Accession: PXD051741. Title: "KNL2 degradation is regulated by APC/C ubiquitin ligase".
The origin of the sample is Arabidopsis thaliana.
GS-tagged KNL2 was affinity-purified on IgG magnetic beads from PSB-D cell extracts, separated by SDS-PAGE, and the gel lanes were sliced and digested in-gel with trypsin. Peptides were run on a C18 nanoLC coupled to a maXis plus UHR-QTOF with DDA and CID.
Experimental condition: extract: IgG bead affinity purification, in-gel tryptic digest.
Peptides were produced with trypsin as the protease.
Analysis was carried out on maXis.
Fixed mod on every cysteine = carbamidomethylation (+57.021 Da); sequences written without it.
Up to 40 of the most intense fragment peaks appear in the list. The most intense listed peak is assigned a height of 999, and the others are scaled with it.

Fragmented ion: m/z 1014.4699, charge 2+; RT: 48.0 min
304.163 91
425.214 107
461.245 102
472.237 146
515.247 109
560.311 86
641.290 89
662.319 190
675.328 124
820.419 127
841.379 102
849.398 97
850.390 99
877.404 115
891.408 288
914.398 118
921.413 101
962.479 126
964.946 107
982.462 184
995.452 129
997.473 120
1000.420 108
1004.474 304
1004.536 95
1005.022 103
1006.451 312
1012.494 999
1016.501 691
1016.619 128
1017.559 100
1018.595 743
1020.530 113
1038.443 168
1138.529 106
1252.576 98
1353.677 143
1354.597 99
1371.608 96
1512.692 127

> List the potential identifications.
SLEGQFNTLM(+15.99)SEEELER 99%

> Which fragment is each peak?
y(7)+ 891.408, b(6)+ 662.319, precursor-CH4SO++ 982.462, y(8)+ 1038.443, y(5)+ 675.328, y(15)++ 914.398, b(8)+ 877.404, b(5)+ 515.247, y(14)-NH3++ 841.379, y(10)+ 1252.576, y(2)+ 304.163

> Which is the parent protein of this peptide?
ADP,ATP carrier protein 2, chloroplastic (AATP2, P92935), residues 566 to 582 (shared; other genes: 2).

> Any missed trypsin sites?
Zero.

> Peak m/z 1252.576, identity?
At m/z 1252.576 the ion is y(10)+, which denotes the last 10 residues (TLMSEEELER), charge 1+.